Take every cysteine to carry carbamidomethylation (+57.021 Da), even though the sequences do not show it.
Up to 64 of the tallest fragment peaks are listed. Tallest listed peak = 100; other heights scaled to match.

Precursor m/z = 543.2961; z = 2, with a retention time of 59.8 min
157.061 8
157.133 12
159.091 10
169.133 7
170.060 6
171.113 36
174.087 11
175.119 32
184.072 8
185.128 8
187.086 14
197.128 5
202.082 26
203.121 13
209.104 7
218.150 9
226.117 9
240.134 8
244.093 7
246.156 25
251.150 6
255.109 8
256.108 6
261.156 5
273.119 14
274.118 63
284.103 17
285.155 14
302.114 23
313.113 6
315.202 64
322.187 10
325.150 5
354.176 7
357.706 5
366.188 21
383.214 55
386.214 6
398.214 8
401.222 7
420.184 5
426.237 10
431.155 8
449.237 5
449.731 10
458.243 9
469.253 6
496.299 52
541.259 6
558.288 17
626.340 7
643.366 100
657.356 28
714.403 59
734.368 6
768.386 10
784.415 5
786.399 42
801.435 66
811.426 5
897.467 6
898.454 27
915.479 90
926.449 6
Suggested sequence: GINSAFIHAR
Posterior probability: 99%
Molecular formula: C48H76N16O13
Calculated monoisotopic mass: 1084.5778 Da
Error: -0.1 ppm
Explained intensity: 62%
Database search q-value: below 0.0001
Protein match: Bmp family protein (SPO0648, Q5LVQ2)
Species: Ruegeria pomeroyi
Order not shown by the fragments: G1-I2
Peak labels: 175.119: y1, 246.156: y2, 383.214: y3, 496.299: y4, 643.366: y5, 322.187: y5 2+, 714.403: y6, 357.706: y6 2+, 801.435: y7, 401.222: y7 2+, 915.479: y8, 458.243: y8 2+, 171.113: b2, 285.155: b3, 366.188: y3-NH3, 626.340: y5-NH3, 784.415: y7-NH3, 897.467: y8-H2O, 898.454: y8-NH3, 449.237: y8-H2O 2+, 449.731: y8-NH3 2+, 354.176: b4-H2O, 174.087: int NS-CO, 184.072: int NS-H2O, 202.082: int NS, 209.104: int HA, 251.150: int IH, 255.109: int NSA-H2O, 273.119: int NSA, 420.184: int NSAF, 469.253: int AFIH
Probably mixed in: DWEVNEPAK, charge 2, m/z 544.26; its peaks: 218.150: y2, 302.114: b2, 315.202: y3, 431.155: b3, 558.288: y5, 657.356: y6, 786.399: y7

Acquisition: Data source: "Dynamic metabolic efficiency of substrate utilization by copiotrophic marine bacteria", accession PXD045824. Species listed for the study: Alteromonas macleodii and Ruegeria pomeroyi DSS-3. Conditions of this sample: strain: DSS-3; material: cells; medium: acetate. enzyme=trypsin. Source instrument: Orbitrap Fusion.